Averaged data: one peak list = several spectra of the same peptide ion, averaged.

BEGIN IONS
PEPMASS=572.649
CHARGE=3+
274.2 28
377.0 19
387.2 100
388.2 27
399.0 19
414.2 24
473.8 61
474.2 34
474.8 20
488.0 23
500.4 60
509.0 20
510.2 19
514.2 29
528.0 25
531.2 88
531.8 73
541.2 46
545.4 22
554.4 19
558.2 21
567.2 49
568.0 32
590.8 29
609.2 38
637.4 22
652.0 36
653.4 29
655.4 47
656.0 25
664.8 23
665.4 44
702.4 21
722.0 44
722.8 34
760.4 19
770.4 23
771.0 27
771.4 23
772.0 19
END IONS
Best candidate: TVNVLQDPDYALIVR
Estimated probability: 90%
Lower-ranked matches: none in contention
Bonds covered: 6 of 14
Residues the ladder does not order: T1-V4, L5-Q6, P8-A11, V14-R15
Matched peaks:
y3: 387.2
y9^2+: 531.2
y8^2+: 473.8
y4: 500.4
b6: 655.4
b13^2+: 722.0
b12^2+: 665.4
b11^2+: 609.2
y11^2+: 652.0
y2: 274.2
y3 13C: 388.2
b4: 414.2
b7: 770.4
b6-H2O: 637.4
y5-NH3: 554.4

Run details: The biological material was derived from Danio rerio. Note that fragmentation was by CID. Fragment masses are of low resolution, good to about 0.5 m/z.